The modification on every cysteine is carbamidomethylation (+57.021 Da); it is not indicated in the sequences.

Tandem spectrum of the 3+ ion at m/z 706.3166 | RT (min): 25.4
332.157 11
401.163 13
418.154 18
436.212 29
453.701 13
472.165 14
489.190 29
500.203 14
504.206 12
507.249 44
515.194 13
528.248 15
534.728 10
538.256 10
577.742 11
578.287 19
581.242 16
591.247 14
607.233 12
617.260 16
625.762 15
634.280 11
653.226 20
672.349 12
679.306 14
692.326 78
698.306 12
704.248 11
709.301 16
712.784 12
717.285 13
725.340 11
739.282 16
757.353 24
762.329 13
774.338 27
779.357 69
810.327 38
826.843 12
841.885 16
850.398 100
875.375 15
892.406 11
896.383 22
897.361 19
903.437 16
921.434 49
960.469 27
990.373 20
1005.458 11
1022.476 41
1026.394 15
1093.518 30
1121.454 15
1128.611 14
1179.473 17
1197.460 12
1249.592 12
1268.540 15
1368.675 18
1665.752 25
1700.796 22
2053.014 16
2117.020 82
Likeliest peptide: SNSKAYSASQATAASNAASSSR - very likely
Molecular formula: C83H137N29O36; Monoisotopic mass: 2115.9781 Da; Mass error: -23.7 ppm; Source protein: Fibroin 2A (A0A8K1SRZ6); Precursor neutral mass: 2115.928 Da; Stretches of unproven order: S1-Q10, S19-R22
Labelled peaks:
436.212 y4
507.249 y5
578.287 y6
692.326 y7
779.357 y8
850.398 y9
921.434 y10
1022.476 y11
1093.518 y12
332.157 y3-NH3
762.329 y8-NH3
1005.458 y11-NH3
538.256 y12-H2O^2
841.885 y18-H2O^2
634.280 b6-NH3

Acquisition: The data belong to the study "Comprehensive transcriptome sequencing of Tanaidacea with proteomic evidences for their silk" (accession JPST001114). Taxonomy: Zeuxo ezoensis. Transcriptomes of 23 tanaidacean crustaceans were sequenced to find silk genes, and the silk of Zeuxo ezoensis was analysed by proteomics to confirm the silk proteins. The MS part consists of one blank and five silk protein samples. The digesting enzyme was trypsin. Instrument | timsTOF Pro.